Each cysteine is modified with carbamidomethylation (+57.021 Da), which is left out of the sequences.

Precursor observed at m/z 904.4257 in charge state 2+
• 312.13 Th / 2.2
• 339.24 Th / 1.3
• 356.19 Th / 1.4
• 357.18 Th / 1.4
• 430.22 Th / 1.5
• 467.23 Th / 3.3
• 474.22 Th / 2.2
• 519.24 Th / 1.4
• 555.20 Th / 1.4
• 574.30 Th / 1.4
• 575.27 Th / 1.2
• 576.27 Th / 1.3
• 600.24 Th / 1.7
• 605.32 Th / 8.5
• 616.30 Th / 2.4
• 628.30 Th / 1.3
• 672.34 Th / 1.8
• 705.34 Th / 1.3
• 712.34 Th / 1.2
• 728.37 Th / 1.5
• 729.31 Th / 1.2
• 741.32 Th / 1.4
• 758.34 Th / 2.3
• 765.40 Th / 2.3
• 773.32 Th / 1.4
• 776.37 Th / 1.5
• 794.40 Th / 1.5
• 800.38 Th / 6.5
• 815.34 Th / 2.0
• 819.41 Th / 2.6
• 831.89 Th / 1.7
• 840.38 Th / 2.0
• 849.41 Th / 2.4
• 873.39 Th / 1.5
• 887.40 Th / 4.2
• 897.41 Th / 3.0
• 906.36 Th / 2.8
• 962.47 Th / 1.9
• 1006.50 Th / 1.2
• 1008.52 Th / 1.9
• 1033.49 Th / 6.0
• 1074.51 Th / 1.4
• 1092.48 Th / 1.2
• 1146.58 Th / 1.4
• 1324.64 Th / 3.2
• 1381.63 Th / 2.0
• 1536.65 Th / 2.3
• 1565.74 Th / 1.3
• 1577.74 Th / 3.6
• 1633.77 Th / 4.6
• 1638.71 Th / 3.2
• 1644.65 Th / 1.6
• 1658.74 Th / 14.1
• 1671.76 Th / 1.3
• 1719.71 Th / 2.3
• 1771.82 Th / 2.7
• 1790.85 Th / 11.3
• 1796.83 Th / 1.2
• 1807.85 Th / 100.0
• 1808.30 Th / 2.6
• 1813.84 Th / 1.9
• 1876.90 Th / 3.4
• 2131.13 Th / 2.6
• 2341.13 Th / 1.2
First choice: FNANTNLPSSGVSQSER
Certainty: 75%
Annotation:
ion	m/z
y(6)	705.34
y(8)	849.41
y(10)	1033.49
y(11)	1146.58
b(16)	1633.77
y(13)-H2O++	672.34
b(7)-NH3	758.34

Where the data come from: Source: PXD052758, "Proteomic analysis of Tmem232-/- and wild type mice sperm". Sampled organism(s): Mus musculus. Experimental condition: material: sperm from caudal epididymis; time: 8 weeks old; multiplexed genotypes: Tmem232 knockout and wild type. Cleaved with trypsin. The spectra were recorded on timsTOF Pro. These are deconvoluted peaks, so an ion of higher charge, the precursor included, can appear at its 1+ m/z.